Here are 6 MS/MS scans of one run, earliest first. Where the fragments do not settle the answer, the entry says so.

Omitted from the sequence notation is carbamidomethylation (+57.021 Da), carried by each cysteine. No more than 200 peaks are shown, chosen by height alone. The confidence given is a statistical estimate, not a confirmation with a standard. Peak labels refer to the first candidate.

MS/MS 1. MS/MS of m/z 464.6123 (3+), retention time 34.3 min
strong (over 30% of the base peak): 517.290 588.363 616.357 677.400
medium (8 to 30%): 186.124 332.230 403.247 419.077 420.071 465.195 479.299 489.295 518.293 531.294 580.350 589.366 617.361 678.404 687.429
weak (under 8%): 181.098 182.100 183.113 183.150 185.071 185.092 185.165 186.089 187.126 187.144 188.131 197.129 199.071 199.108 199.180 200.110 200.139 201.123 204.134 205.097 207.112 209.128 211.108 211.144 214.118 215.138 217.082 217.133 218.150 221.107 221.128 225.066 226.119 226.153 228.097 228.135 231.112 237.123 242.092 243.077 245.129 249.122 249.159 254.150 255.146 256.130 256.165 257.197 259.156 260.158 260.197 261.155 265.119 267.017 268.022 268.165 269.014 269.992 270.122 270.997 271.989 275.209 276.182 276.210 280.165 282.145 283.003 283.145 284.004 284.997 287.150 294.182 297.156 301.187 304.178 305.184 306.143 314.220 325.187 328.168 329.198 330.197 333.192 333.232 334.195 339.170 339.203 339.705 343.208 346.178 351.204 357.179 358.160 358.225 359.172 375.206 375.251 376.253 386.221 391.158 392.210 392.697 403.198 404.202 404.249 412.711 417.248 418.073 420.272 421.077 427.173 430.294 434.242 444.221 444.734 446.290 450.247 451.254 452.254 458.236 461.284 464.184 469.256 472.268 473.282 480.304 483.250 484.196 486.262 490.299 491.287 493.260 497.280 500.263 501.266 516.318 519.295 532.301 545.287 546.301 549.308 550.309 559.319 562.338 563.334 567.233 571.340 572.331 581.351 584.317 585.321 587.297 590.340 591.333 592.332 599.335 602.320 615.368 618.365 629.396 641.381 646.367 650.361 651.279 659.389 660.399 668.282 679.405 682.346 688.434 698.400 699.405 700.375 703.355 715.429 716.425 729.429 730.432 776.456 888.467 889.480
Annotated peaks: y2 (275.209); y3 (332.230); y4 (479.299); y5 (580.350); y6 (677.400); y6²⁺ (339.203); b2 (304.178); b3 (403.247); b4 (517.290); b5 (616.357); b6 (715.429); b10²⁺ (559.319); y2-H2O (257.197); y3-H2O (314.220); y5-H2O (562.338); y6-H2O (659.389); y6-H2O²⁺ (330.197); b2-NH3 (287.150); b3-NH3 (386.221); b4-NH3 (500.263); b5-NH3 (599.335); b6-NH3 (698.400); a2 (276.182); a3 (375.251); a4 (489.295); a5 (588.363); a6 (687.429); internal PT-H2O (181.098); internal GK (186.124); internal VP (197.129); internal PT (199.108); internal FG (205.097); internal VN (214.118); internal TF-CO (221.128); internal TF-H2O (231.112); internal TF (249.122); internal TFG (306.143); internal PTF-H2O (328.168); internal FGK (333.192); internal PTF (346.178); internal PTFG (403.198); internal TFGK (434.242); internal PTFGK (531.294); internal PT-H2O M+1 (182.100); internal GK M+1 (187.126); internal PT M+1 (200.110); y2 M+1 (276.210); b2 M+1 (305.184); y3 M+1 (333.232); internal FGK M+1 (334.195); y6²⁺ M+1 (339.705); a3 M+1 (376.253); internal PTFG M+1 (404.202); b3 M+1 (404.249); y4 M+1 (480.304); a4 M+1 (490.299); b4-NH3 M+1 (501.266); b4 M+1 (518.293); b4 M+2 (519.295); internal PTFGK M+1 (532.301); y5 M+1 (581.351); a5 M+1 (589.366); b5 M+1 (617.361); b5 M+2 (618.365); y6 M+1 (678.404); y6 M+2 (679.405); a6 M+1 (688.434)
Putative IDs:
1. RFVNVVPTFGKK - confident, 99%

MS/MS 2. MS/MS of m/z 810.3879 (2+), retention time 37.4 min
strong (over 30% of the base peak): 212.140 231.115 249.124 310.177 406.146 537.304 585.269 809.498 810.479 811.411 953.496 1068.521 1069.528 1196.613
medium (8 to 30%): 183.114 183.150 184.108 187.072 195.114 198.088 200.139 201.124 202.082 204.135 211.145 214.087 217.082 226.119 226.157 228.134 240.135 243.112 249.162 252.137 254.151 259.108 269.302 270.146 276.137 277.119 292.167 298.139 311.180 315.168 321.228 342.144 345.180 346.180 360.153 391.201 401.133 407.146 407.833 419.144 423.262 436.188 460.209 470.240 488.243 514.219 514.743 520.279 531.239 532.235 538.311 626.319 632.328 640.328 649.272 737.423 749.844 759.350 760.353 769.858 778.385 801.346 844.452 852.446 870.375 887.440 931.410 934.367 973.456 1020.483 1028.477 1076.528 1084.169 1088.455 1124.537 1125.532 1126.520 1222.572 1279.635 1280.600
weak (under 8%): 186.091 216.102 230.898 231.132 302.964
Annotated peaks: y2 (310.177); y3 (423.262); y4 (537.304); y6 (737.423); y7 (852.446); y8 (953.496); y9 (1068.521); y10 (1196.613); b2 (277.119); y2-H2O (292.167); y4-NH3 (520.279); b2-H2O (259.108); b3-H2O (406.146); b5-H2O (649.272); a2 (249.124); parent-CH4SO²⁺ (778.385); internal SIN (315.168); internal KDT (345.180); internal NLY (391.201); internal DTDS (419.144); y2 M+1 (311.180); b3-H2O M+1 (407.146); y4 M+1 (538.311); y9 M+1 (1069.528)
Putative IDs:
1. EFM[Oxidation]KDTDSINLYK - confident, 99%

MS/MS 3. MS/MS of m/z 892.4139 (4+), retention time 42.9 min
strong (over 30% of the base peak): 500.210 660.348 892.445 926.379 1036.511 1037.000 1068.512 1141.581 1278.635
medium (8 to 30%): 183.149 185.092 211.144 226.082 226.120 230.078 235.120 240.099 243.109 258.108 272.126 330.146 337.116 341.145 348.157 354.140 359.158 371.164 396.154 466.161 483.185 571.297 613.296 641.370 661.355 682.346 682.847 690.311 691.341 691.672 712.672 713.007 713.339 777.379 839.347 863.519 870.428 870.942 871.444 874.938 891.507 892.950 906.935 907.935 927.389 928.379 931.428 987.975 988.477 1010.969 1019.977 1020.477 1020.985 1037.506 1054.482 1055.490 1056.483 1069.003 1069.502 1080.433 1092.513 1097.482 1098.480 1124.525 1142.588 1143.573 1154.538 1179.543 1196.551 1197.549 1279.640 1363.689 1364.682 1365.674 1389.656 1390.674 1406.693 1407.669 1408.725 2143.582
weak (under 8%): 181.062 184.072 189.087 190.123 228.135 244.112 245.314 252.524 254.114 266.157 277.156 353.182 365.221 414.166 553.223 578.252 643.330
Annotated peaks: y6 (660.348); y10 (1141.581); y10²⁺ (571.297); y11 (1278.635); y16²⁺ (906.935); y18²⁺ (1019.977); y19²⁺ (1068.512); y19³⁺ (712.672); b2 (243.109); b3 (371.164); b4 (500.210); b5 (613.296); y6-NH3 (643.330); y18-CH4SO²⁺ (987.975); y18-H2O²⁺ (1010.969); y19-CH4SO²⁺ (1036.511); y20-NH3²⁺ (1124.525); b2-NH3 (226.082); b3-NH3 (354.140); b4-NH3 (483.185); internal PSY-H2O (330.146); internal PSY (348.157); internal PSYLND (690.311); b2 M+1 (244.112); y6 M+1 (661.355); y19³⁺ M+1 (713.007); y19³⁺ M+2 (713.339); y18-CH4SO²⁺ M+1 (988.477); y18²⁺ M+1 (1020.477); y18²⁺ M+2 (1020.985); y10 M+1 (1142.588); y11 M+1 (1279.640)
Putative IDs:
1. NQQEIPSYLNDEPPEGSM[Oxidation]KDHPQQQPGMLSR - fairly confident, 90%

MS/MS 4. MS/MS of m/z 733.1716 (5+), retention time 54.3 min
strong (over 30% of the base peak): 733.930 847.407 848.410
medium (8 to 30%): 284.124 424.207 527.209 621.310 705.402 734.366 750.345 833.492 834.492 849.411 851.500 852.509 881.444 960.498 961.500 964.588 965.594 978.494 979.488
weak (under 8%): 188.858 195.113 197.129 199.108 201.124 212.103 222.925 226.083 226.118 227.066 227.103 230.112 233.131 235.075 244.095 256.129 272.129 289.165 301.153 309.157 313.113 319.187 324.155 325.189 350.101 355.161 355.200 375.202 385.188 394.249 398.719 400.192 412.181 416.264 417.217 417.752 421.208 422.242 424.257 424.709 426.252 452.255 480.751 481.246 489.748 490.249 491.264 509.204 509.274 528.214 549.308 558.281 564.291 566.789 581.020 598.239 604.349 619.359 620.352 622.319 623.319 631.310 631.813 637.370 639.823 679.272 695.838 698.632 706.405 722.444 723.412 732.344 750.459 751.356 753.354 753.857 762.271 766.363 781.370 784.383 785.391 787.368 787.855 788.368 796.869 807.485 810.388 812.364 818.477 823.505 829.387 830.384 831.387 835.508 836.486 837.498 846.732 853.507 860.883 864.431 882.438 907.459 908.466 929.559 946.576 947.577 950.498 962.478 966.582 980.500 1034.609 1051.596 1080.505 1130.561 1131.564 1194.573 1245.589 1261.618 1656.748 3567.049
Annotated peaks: y2 (289.165); y3 (417.217); y4 (564.291); y5 (621.310); y6 (750.345); y7 (847.407); y7²⁺ (424.207); y8 (960.498); y8²⁺ (480.751); y10 (1194.573); y14²⁺ (812.364); y15²⁺ (860.883); b6 (637.370); b6²⁺ (319.187); b7 (750.459); b8 (851.500); b8²⁺ (426.252); b9 (964.588); y3-NH3 (400.192); y7-H2O (829.387); y7-NH3 (830.384); y10-CH4SO (1130.561); y11-CH4SO (1245.589); b6-H2O (619.359); b6-NH3 (620.352); b8-H2O (833.492); b9-H2O (946.576); b9-NH3 (947.577); a8 (823.505); internal PP (195.113); internal PE-CO (199.108); internal LS (201.124); internal PN (212.103); internal APG (226.118); internal PE (227.103); internal TQ (230.112); internal SM[Oxidation] (235.075); internal QD (244.095); internal PGE (284.124); internal TQA (301.153); internal PPN (309.157); internal PPE (324.155); internal PNL (325.189); internal DSM[Oxidation] (350.101); internal APGE (355.161); internal PEK (355.200); internal PGEQ (412.181); internal PPPE (421.208); internal PPNL (422.242); internal PPEK (452.255); internal PPNLS (509.274); internal PGEQD (527.209); internal PPPEK (549.308); y7²⁺ M+1 (424.709); internal PGEQD M+1 (528.214); y7-NH3 M+1 (831.387); b8-H2O M+1 (834.492); y7 M+1 (848.410); y7 M+2 (849.411); b8 M+1 (852.509); b8 M+2 (853.507); y8 M+1 (961.500); b9 M+1 (965.594); y10-CH4SO M+1 (1131.564)
Putative IDs:
1. KPPNLSITIPPPEKETQAPGEQDSM[Oxidation]LPEGFQNR - fairly confident, 90%

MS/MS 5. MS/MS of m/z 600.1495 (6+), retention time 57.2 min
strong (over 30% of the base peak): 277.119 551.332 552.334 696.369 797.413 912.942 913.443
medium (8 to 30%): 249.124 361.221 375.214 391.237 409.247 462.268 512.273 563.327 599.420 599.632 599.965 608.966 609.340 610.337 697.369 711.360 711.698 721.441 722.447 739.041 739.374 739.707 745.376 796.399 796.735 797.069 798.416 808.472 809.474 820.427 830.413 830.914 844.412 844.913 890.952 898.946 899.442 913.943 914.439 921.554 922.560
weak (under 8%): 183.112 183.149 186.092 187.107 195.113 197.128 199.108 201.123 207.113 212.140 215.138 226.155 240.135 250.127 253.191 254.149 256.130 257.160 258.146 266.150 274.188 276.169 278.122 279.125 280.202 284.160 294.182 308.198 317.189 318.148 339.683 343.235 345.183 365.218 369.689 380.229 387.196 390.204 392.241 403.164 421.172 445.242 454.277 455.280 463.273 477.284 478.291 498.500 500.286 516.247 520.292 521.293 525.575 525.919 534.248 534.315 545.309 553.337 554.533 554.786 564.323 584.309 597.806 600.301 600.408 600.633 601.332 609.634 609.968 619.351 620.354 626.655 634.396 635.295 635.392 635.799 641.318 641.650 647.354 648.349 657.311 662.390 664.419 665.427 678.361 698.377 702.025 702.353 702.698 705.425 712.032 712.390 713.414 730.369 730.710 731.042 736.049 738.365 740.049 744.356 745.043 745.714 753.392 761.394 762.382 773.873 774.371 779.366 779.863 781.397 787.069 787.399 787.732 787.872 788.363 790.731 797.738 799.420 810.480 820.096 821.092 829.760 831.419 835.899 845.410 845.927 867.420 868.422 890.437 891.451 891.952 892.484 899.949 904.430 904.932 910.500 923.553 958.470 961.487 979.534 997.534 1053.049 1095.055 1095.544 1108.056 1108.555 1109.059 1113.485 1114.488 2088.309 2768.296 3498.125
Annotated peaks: y2 (274.188); y3 (361.221); y4 (462.268); y5 (609.340); y6 (696.369); y8 (910.500); y9 (997.534); b3 (375.214); b4 (512.273); b6 (738.365); b6²⁺ (369.689); b7 (867.420); b9 (1113.485); b10²⁺ (635.295); b13²⁺ (787.872); b13³⁺ (525.575); b15²⁺ (904.932); b21³⁺ (796.399); y2-NH3 (257.160); y4-NH3 (445.242); y6-H2O (678.361); y6-H2O²⁺ (339.683); y7-H2O²⁺ (390.204); y8-H2O (892.484); y9-H2O (979.534); b13-NH3²⁺ (779.366); internal PPL (308.198); internal PPLT (409.247); y4 M+1 (463.273); y5 M+1 (610.337); b10²⁺ M+1 (635.799); y6 M+1 (697.369); y6 M+2 (698.377); b13-NH3²⁺ M+1 (779.863); b21³⁺ M+1 (796.735); b21³⁺ M+2 (797.069); b7 M+1 (868.422); b9 M+1 (1114.488)
Putative IDs:
1. AFRHPEEMDRPHAPHPPLTP[Oxidation]GVLSLTSFTSVR - leaning, 70%
2. AFRHPEEM[Oxidation]DRPHAPHPPLTPGVLSLTSFTSVR - doubtful, 10%
3. another sequence or form - doubtful, 20%

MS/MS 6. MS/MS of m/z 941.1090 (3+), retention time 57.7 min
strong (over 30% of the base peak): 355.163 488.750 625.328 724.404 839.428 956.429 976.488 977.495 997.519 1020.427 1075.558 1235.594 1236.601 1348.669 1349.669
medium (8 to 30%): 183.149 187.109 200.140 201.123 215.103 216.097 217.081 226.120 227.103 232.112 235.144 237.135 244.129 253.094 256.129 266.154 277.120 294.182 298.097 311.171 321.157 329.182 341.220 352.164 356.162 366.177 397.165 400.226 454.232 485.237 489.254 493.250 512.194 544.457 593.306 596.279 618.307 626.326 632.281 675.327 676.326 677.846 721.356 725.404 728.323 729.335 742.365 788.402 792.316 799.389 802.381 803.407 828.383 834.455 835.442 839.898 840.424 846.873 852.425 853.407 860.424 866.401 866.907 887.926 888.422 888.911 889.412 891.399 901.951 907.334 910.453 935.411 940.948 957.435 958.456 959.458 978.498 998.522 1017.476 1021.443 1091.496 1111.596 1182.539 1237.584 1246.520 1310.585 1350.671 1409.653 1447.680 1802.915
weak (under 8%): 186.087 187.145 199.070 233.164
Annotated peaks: y5 (625.328); y6 (724.404); y7 (839.428); y8 (976.488); y8²⁺ (488.750); y9 (1075.558); y10 (1235.594); y10²⁺ (618.307); y11 (1348.669); y13²⁺ (788.402); y20²⁺ (1237.584); b2 (201.123); b6 (792.316); b7 (891.399); b8 (1020.427); b10 (1246.520); y2-NH3 (321.157); b8-CH4SO (956.429); b11-CH4SO (1310.585); b12-CH4SO (1409.653); b12-H2O²⁺ (728.323); internal QVI (341.220); internal VHD (352.164); internal PEQ (355.163); internal HVE (366.177); internal CHV (397.165); internal PEQV (454.232); internal CVHD (512.194); y8²⁺ M+1 (489.254); y5 M+1 (626.326); y6 M+1 (725.404); y7 M+1 (840.424); b8-CH4SO M+1 (957.435); y8 M+1 (977.495); y8 M+2 (978.498); y10 M+1 (1236.601); y11 M+1 (1349.669); y11 M+2 (1350.671)
Putative IDs:
1. ISM[Oxidation]FCHVEPEQVICVHDVSSIYR - confident, 99%

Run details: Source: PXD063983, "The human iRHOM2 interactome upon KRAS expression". Derived from Homo sapiens. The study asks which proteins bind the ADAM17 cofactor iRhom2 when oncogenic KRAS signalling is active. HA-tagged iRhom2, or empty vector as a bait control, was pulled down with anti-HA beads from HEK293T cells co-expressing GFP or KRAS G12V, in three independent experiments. Proteolysis was carried out with trypsin. Fragmentation: HCD; instrument: Q Exactive.